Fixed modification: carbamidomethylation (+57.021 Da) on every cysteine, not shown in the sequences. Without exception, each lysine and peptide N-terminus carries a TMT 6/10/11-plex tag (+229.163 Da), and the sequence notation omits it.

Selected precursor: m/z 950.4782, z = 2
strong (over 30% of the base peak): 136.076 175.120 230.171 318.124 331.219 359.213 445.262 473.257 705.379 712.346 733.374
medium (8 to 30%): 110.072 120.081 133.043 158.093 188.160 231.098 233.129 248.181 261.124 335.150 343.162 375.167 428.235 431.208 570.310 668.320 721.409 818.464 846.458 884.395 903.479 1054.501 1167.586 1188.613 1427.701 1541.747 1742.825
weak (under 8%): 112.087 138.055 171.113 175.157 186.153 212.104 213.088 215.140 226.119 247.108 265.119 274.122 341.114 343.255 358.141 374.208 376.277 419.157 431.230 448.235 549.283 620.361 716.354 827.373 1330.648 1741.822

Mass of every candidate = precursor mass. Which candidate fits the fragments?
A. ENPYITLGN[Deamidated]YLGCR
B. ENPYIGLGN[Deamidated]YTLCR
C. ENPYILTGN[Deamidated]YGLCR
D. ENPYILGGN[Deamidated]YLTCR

B, that is, ENPYIGLGN[Deamidated]YTLCR. Count of matched b and y ions: 13 for A, 19 for B, 14 for C and 17 for D.

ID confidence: 0.99
Peak annotations:
112.09 immonium R-NH3
133.04 immonium C(cam)
136.08 immonium Y
158.09 y1-NH3
171.11 int(IG)
175.12 y1
212.10 int(NP)
215.14 int(TL)
230.17 tag ion
233.13 int(PY-CO)
247.11 int(YT-H2O)
261.12 int(PY)
265.12 int(YT)
274.12 int(LC)
318.12 y2-NH3
331.22 a1
335.15 y2
343.16 int(GLGN[Deamidated])
359.21 b1
374.21 int(PYI)
375.17 int(NPY)
431.21 y3-NH3
431.23 int(PYIG)
445.26 a2
448.24 y3
473.26 b2
549.28 y4
570.31 b3
705.38 a4
712.35 y5
733.37 b4
818.46 a5
827.37 y6
846.46 b5
884.40 y7
903.48 b6
1054.50 y9
1167.59 y10
1188.61 b9
1330.65 y11
1427.70 y12
1541.75 y13